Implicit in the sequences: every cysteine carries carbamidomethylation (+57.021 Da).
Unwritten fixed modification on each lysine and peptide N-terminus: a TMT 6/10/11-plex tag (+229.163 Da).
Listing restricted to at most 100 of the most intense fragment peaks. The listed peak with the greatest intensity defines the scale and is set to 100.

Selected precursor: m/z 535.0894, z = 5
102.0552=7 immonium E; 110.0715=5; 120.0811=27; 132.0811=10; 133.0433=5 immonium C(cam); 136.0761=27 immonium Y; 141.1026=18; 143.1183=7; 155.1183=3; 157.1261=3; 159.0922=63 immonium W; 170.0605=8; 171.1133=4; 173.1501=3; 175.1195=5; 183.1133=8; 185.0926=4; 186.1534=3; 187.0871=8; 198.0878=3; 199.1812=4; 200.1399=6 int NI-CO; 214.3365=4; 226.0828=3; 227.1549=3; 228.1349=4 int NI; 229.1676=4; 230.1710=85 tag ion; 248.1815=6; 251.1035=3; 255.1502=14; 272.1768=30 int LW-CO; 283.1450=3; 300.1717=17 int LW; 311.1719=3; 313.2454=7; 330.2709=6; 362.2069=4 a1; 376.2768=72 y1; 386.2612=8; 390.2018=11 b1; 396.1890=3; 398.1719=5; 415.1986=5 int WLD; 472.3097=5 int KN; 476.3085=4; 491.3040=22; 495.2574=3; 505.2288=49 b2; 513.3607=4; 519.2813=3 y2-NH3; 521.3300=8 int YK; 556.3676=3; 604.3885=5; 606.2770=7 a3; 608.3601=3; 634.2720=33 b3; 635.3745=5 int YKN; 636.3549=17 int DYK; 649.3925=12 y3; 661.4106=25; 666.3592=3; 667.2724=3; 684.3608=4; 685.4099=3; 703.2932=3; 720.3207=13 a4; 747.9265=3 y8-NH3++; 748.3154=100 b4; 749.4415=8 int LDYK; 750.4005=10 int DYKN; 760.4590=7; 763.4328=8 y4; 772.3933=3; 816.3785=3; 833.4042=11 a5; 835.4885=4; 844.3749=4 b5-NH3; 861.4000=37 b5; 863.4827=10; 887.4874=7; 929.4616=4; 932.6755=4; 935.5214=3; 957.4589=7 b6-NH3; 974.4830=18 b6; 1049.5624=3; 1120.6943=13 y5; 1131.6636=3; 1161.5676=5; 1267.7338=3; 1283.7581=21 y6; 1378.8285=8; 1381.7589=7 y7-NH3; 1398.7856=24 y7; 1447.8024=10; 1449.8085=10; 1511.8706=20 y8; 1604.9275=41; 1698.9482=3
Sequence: CDENILWLDYKNICK - 99%
Modified residues: only the fixed ones
Theoretical neutral mass: 2670.4118 Da
Mass error: -0.4 ppm
Matched intensity: 65%
Backbone bonds with an ion: 13 of 14
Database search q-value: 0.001
Protein match: Pyruvate kinase PKM (PKM, P14618)
Residues: 152-166
Taxon: Homo sapiens
Neutral mass: 2670.411 Da
Residues whose order the peaks leave open: I13-C14

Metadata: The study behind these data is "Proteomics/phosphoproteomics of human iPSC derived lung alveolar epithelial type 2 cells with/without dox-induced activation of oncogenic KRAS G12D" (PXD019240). The sample was obtained from Homo sapiens. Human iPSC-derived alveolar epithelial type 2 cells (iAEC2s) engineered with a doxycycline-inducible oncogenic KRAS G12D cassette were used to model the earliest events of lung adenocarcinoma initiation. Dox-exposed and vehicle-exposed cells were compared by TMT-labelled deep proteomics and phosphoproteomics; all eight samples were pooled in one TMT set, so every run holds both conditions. The sample: strain: iPSC line with NKX2-1 GFP and SFTPC tdTomato reporters; material: iPSC-derived alveolar epithelial type 2 cells; genotype: doxycycline-inducible KRAS G12D in AAVS1; extract: whole proteome; tmt mix: doxycycline vs vehicle. Peptides were generated by digestion with trypsin. Spectrometer: Q Exactive HF-X. Multiply charged fragments may be listed at their singly charged m/z, since the data were charge-deconvoluted.